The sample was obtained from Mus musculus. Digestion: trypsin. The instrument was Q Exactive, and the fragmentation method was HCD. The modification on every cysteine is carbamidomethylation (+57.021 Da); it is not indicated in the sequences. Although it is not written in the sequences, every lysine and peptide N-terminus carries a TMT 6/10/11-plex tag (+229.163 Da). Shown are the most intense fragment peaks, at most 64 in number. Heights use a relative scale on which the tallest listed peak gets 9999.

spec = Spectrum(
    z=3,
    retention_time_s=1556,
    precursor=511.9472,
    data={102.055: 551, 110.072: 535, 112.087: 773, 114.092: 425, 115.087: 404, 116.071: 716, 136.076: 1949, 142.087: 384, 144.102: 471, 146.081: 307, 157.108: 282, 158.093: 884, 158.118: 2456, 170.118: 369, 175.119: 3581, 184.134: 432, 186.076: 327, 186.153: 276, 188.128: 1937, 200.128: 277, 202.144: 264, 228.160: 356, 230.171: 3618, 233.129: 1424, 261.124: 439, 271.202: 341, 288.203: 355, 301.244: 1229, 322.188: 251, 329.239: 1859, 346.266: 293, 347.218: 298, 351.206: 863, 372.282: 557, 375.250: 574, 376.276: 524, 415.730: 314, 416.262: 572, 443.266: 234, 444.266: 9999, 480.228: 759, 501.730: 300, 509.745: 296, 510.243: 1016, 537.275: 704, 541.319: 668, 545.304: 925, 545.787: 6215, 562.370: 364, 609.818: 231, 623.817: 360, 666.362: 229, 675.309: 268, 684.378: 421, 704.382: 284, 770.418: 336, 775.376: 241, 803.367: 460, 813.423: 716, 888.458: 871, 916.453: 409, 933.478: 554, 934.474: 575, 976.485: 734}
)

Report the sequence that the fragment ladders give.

The precursor at m/z 511.9472, charge 3+, has a neutral mass of 1532.820 Da.

y series (read from the C-terminus; start 19.018, water plus a proton):
y1 175.119: +156.101 = R
y2 288.203: +113.084 = L/I
y3 416.262: +128.059 = Q
y4 545.304: +129.042 = E
Subtract the last y ion from the whole peptide (MH+): 988.52 = a gap, left open

b series, N-terminal residue first, counted from a proton (1.007):
b1 329.239: +328.232 = V with the terminal +229.16
b2 444.266: +115.027 = D
b3 541.319: +97.053 = P
b4 704.382: +163.063 = Y

From b 704.382, y 545.304 and the neutral mass: 285.15 = a mass that would fit E + R, or V + W

That gives VDPY{285.15}EQLR; these steps do not settle the rest. Any L could be I.

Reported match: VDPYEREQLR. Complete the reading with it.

The gap of 285.15 is ER, calculated 285.144.
Whole peptide: calculated 1532.815 Da, measured 1532.820.

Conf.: 99%
Fragment assignments: y1 (175.119); y2 (288.203); y3 (416.262); y4 (545.304); y5(2+) (351.206); y6(2+) (415.730); y8(2+) (545.787); b1 (329.239); b2 (444.266); b3 (541.319); b4 (704.382); b8(2+) (623.817); y1-18 (157.108); y1-17 (158.093); y5-17 (684.378); y6-17 (813.423); y7-17 (976.485); y8-17(2+) (537.275); a1 (301.244); int. PY-28 (233.129); int. PY (261.124); int. PYERE (675.309); int. PYEREQ (803.367); imm. E (102.055); imm. R-17 (112.087); imm. Y (136.076); tag ion (230.171)